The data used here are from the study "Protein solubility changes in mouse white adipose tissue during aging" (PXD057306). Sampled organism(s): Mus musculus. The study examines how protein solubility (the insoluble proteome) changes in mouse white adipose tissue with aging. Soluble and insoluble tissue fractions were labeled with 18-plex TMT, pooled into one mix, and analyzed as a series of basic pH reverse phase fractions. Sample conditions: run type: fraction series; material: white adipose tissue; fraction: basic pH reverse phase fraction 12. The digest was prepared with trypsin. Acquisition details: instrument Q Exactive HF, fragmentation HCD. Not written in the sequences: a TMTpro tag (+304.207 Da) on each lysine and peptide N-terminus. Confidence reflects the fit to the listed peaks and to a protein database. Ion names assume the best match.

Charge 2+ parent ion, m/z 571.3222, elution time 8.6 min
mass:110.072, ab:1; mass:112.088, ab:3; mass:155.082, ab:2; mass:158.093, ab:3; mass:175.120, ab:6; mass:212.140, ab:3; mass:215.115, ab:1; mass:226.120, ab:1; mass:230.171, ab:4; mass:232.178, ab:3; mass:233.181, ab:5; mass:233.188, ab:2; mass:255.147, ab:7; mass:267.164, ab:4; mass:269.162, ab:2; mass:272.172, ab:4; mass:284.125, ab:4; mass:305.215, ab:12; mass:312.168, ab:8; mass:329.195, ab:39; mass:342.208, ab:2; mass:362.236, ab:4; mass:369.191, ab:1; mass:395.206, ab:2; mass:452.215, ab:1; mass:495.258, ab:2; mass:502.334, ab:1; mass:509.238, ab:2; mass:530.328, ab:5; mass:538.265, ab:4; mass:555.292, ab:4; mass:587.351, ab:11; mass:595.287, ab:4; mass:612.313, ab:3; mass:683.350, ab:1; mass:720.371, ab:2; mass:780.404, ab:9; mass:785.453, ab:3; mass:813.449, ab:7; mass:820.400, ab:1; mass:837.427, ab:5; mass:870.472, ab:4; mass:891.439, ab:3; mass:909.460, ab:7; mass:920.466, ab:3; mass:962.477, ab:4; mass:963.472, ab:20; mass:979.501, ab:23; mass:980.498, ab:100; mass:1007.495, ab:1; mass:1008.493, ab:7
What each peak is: y1 +R 175.120; y2 +P 272.172; y3 +G 329.195; y5 +EP 555.292; y6 +G 612.313; y8 +AP 780.404; b1 +G 362.236; b3 +AP 530.328; b4 +G 587.351; b6 +EP 813.449; b7 +G 870.472; y1-NH3 158.093; y2-NH3 255.147; y3-NH3 312.168; y5-NH3 538.265; y6-NH3 595.287; a3 502.334; a6 785.453; internal APG 226.120; internal PGE 284.125; imm R-NH3 112.088; cleaved tag 305.215
Top candidate: GAPGEPGPR
P(correct): 50%
Alternative assignments: GAPGPEGPR (40%)
These differ by one swap of neighbours.